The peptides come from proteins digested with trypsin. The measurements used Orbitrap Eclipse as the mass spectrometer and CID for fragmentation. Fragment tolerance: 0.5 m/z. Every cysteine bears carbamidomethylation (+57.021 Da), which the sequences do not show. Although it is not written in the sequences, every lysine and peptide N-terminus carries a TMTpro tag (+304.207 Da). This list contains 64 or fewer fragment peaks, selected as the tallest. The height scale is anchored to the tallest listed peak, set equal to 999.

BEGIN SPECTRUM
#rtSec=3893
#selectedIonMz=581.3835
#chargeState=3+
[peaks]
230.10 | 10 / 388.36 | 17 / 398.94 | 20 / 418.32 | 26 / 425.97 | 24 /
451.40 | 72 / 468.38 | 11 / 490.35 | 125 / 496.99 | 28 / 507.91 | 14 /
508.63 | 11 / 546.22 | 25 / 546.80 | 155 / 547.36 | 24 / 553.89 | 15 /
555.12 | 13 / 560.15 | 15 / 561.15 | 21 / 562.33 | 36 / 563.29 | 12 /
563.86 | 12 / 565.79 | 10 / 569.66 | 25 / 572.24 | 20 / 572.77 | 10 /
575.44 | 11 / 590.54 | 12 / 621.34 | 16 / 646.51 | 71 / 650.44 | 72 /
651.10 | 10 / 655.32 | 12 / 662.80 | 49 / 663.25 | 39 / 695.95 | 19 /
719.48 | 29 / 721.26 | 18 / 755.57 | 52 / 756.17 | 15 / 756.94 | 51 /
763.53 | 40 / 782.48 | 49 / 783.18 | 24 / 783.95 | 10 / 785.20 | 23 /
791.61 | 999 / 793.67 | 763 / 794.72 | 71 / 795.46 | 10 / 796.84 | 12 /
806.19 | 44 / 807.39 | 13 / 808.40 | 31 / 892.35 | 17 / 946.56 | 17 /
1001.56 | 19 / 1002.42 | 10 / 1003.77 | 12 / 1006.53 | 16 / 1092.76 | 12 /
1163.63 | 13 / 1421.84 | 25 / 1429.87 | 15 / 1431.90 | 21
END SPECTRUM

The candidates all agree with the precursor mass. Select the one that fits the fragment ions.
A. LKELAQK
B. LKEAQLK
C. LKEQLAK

LKELAQK, candidate A.

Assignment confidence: 90%
Competing matches: LIKEAAGK 5%
Fragment annotation, taking the likeliest candidate: 418.32 b1 | 425.97 b2++ | 451.40 y1 | 490.35 b3++ | 546.80 b4++ | 562.33 y2-NH3 | 563.29 y2-NH3 isotope | 646.51 b6++ | 650.44 y3 | 662.80 y6++ | 763.53 y4